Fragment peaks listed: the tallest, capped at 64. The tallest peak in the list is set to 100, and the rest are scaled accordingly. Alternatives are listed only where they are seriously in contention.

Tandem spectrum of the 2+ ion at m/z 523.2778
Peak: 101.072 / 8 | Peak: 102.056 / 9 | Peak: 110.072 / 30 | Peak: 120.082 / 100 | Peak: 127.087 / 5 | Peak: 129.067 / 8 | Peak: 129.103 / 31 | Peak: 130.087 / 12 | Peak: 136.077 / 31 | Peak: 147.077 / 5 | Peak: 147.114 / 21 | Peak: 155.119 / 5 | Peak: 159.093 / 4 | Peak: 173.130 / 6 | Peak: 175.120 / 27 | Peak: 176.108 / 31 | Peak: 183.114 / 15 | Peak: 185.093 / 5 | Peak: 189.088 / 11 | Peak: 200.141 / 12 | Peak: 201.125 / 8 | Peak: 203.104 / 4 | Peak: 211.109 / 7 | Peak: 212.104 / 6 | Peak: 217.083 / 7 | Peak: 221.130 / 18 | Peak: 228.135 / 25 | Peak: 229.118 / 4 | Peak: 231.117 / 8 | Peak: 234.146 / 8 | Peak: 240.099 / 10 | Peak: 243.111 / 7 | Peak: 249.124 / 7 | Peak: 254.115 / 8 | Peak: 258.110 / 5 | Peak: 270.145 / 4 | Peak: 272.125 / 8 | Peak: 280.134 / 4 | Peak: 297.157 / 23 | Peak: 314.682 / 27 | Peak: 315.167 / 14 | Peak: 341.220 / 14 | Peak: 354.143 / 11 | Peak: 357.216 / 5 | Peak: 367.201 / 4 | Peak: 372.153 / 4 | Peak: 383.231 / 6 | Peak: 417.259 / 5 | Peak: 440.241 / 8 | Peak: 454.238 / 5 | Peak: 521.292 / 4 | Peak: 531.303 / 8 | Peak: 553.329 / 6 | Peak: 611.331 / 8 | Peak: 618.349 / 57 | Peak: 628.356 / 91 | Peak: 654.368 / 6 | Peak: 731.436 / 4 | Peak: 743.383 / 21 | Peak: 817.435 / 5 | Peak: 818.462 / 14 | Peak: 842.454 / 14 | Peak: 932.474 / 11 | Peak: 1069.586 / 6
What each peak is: 101.072 (immonium Q), 110.072 (immonium H), 136.077 (immonium Y), 175.120 (y1), 201.125 (a2), 211.109 (b2-H2O), 229.118 (b2), 440.241 (y3), 553.329 (y4), 654.368 (y5), 743.383 (b6), 817.435 (y6), 932.474 (y7)
Proposed peptide: IDYTLHQR
Match probability: 0.95
Precursor mass error: +5.5 ppm; Matched intensity: 19%; Organism: Candida albicans; Measured neutral mass: 1044.541 Da; Peptide ends: one end was not made by the enzyme; Residues whose order the peaks leave open: none

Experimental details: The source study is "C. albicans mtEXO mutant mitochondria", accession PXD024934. The biological material was derived from Candida albicans. The sample: material: isolated mitochondria; extract: FASP trypsin digest. Enzyme used for proteolysis: trypsin. Mass spectrometer: LTQ Orbitrap Elite. Fragmentation method: HCD.